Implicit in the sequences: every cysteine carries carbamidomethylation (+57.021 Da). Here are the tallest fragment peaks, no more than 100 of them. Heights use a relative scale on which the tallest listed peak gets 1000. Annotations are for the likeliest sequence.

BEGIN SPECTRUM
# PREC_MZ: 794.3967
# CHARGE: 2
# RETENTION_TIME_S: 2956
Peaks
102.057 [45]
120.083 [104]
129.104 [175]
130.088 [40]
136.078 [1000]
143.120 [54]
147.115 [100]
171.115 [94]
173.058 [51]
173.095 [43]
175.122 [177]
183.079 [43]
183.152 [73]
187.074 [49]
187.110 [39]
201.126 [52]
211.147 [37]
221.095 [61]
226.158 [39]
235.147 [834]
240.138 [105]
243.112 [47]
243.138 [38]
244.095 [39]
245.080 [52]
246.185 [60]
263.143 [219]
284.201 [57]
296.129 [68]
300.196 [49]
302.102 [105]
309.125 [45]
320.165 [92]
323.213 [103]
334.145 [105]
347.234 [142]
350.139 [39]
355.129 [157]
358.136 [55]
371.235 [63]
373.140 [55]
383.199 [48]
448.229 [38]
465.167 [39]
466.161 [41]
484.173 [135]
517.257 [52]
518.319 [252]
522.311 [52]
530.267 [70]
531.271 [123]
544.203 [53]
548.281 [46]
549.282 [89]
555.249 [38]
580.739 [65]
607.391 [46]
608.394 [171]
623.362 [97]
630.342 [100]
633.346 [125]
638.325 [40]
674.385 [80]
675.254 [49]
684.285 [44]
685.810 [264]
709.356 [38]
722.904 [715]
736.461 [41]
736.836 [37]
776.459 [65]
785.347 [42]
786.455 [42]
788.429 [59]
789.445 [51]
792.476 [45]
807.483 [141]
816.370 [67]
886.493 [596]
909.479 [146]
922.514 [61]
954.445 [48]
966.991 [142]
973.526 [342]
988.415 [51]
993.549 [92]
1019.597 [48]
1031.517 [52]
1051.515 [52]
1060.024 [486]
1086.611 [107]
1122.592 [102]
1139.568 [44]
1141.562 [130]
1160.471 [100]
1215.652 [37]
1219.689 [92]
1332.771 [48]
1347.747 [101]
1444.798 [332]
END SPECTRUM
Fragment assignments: 175.12 y1+ +R, 518.32 y4+ +MLV, 633.35 y5+ +N(deam), 789.45 y7+ +GV, 886.49 y8+ +P, 973.53 y9+ +S, 1086.61 y10+ +L, 1215.65 y11+ +E, 373.14 b4+, 183.08 b2-H2O+, 355.13 b4-H2O+, 484.17 b5-H2O+, 684.29 b7-H2O+, 102.06 a1+, 173.10 a2+
Top candidate: EAGDELSPGVN(deam)MLVR
Reliability: 0.99
Runners-up: n/a
Formula: C66H110N18O25S | Theoretical neutral mass: 1586.7610 Da | Precursor mass error: +11.2 ppm | Bond coverage: 8 of 14 | Precursor neutral mass: 1586.779 Da

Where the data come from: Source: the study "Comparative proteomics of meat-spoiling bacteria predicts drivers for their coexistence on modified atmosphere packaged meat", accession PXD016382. Experimental condition: material: bacterial cells; medium: meat simulation medium; time: exponential growth phase. The proteins underwent trypsin digestion. Spectra from Q Exactive HF-X, fragmentation method HCD.